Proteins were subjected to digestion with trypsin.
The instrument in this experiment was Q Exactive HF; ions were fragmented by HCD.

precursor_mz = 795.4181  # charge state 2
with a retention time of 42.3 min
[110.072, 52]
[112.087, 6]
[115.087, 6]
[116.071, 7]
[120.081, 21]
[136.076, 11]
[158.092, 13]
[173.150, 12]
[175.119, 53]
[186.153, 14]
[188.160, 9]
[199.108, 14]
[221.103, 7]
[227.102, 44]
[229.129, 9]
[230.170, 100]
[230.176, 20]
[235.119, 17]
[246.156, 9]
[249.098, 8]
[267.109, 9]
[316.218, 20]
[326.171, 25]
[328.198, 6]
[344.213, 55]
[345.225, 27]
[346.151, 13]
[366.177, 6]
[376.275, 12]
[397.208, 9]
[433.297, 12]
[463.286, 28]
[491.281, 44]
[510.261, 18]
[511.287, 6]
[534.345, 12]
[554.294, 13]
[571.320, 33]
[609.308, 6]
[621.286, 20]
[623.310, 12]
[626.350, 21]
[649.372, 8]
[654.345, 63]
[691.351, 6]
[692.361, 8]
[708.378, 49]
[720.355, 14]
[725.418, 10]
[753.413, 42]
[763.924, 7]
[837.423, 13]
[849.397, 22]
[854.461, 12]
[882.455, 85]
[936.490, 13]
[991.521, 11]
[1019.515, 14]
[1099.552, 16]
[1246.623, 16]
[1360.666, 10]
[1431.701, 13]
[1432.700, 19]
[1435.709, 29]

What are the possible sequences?
[TMT6plex]-NFYVEHPEVAR
Certainty: 99%

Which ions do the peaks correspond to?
{"230.170": "intact tag", "882.455": "b5", "654.345": "b3", "344.213": "b1", "175.119": "y1", "110.072": "immonium H", "708.378": "y6", "491.281": "b2", "227.102": "PE internal", "753.413": "b4", "571.320": "y5", "463.286": "a2", "345.225": "y3", "326.171": "PEV internal", "626.350": "a3", "120.081": "immonium F", "316.218": "a1", "510.261": "b6^2+", "235.119": "HP internal", "1246.623": "y10", "1099.552": "y9", "1019.515": "b6", "199.108": "PE-28 internal", "158.092": "y1-17", "554.294": "y5-17", "837.423": "y7", "936.490": "y8", "623.310": "b8^2+", "854.461": "a5", "991.521": "a6", "136.076": "immonium Y", "725.418": "a4", "229.129": "y2-17", "267.109": "EH internal", "397.208": "PEVA internal", "246.156": "y2", "249.098": "EH-18 internal", "112.087": "immonium R-17", "366.177": "VEH internal", "328.198": "y3-17", "691.351": "y6-17"}